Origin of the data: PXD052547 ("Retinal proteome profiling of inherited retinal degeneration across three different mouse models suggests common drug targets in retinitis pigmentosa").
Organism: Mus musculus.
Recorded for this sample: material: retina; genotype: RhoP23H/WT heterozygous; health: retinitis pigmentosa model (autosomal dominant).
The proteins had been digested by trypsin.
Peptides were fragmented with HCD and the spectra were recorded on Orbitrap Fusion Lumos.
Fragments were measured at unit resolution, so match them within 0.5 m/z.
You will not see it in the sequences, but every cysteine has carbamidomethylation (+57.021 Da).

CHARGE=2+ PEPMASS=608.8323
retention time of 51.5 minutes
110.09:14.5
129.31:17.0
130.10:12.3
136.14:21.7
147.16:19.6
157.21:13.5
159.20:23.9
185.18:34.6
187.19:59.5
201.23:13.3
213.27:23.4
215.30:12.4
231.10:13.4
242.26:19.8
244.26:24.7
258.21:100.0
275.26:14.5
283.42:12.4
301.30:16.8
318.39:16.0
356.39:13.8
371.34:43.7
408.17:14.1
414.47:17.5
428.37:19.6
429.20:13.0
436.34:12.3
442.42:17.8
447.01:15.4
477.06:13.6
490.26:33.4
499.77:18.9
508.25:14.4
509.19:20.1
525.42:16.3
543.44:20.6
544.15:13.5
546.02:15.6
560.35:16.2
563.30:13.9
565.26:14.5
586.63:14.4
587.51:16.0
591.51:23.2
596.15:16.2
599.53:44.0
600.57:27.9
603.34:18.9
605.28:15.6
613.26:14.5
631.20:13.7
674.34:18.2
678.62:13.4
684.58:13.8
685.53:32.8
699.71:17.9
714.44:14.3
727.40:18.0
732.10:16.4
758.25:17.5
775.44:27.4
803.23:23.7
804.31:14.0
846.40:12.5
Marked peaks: 147.16 -> y1; 318.39 -> y2; 490.26 -> y4; 603.34 -> y5; 674.34 -> y6; 775.44 -> y7; 846.40 -> y8; 187.19 -> b2; 258.21 -> b3; 371.34 -> b4; 727.40 -> b8; 599.53 -> p-H2O++
Peptide matches:
1. DAALATALGDK[+43.0058]K [85%]
PTMs: carbamylation on K11
Chemical formula: C51H89N15O19
Theoretical neutral mass: 1215.6459 Da
Error: +3.4 ppm
Explained intensity: 31%
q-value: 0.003
Taxon: Mus musculus